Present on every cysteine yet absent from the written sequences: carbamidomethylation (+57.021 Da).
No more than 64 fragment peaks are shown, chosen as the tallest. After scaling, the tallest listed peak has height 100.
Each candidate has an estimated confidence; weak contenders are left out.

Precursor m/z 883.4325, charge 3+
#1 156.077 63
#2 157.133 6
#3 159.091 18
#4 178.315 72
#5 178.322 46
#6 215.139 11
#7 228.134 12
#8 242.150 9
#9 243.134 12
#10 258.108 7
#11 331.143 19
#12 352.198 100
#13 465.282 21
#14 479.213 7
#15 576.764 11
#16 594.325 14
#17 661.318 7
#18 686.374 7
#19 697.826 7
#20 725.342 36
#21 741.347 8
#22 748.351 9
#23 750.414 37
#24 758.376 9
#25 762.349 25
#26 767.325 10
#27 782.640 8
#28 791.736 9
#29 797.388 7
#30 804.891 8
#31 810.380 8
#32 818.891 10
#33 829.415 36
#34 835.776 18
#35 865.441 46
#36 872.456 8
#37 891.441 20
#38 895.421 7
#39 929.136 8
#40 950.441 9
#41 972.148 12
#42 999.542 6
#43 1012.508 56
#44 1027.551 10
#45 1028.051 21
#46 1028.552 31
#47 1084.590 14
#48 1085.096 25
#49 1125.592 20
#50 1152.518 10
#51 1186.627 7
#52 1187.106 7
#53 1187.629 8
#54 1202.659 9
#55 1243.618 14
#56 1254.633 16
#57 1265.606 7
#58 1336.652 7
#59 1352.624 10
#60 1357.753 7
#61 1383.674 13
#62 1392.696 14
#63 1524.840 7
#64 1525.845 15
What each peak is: 156.077 = y1 +H; 352.198 = y3 +PV; 465.282 = y4 +L; 594.325 = y5 +E; 750.414 = y7 +GV; 865.441 = y8 +D; 1012.508 = y9 +F; 1125.592 = y10 +L; 1254.633 = y11 +E; 1383.674 = y12 +E; 228.134 = b2 +[+43.0058]-AI; 767.325 = b6; 895.421 = b7 +K; 1152.518 = b9 +QE; 576.764 = b9²⁺; 1265.606 = b10 +L; 697.826 = b11²⁺ +E; 762.349 = b12²⁺ +E; 818.891 = b13²⁺ +L; 810.380 = b13-NH3²⁺; 215.139 = EL-CO internal; 242.150 = IQ internal; 243.134 = EL internal; 258.108 = QE internal
Candidate peptides:
- [+43.0058]-AIQCHNKQELEELFDGVELPVH 60%

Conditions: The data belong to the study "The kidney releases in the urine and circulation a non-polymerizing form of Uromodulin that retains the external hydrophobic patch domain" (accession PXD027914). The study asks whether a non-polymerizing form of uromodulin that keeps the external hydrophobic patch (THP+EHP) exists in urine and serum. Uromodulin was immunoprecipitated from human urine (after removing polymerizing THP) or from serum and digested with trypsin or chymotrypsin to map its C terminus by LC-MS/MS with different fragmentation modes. Experimental condition: organism: Homo sapiens; method: Orbitrap Fusion Lumos, trypsin digest, EThcD. The enzyme used for digestion was trypsin. MS2 fragmentation method: HCD.